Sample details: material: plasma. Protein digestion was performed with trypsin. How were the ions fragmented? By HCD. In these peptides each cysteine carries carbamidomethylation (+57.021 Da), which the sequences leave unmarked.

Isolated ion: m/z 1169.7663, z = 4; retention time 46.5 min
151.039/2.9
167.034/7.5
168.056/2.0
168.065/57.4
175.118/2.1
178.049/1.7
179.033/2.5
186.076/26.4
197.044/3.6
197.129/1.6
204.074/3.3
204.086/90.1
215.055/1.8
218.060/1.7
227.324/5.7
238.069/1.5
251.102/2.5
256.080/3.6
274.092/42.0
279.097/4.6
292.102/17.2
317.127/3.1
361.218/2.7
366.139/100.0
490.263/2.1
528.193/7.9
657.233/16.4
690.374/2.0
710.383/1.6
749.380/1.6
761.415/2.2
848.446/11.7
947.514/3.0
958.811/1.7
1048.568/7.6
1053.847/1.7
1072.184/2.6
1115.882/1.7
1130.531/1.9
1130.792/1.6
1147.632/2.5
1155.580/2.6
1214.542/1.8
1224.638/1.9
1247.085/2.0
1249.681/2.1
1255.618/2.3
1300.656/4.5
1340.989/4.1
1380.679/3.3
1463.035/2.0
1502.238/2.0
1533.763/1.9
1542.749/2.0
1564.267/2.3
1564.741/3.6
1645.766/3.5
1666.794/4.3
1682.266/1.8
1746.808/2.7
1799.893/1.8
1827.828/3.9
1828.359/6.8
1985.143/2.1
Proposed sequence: GCVLLSYLN(HexNAc5Hex6NeuAc1)ETVTVSASLESVR
Probability: 90%
Intensity explained: 78%
Residues the ladder does not order: G1-C2, L4-T11, S17-L18, S20-V21
Fragment ions:
  168.065 HexNAc-2H2O oxonium
  175.118 y1
  186.076 HexNAc-H2O oxonium
  204.086 HexNAc oxonium
  218.060 b2
  251.102 int(SY)
  274.092 NeuAc-H2O oxonium
  292.102 NeuAc oxonium
  317.127 b3
  361.218 y3
  366.139 HexHexNAc oxonium
  490.263 y4
  528.193 Hex2HexNAc oxonium
  657.233 HexHexNAcNeuAc oxonium
  690.374 y6
  761.415 y7
  848.446 y8
  947.514 y9
  1048.568 y10
  1147.632 y11
  1300.656 Y1++
  1564.267 Y4++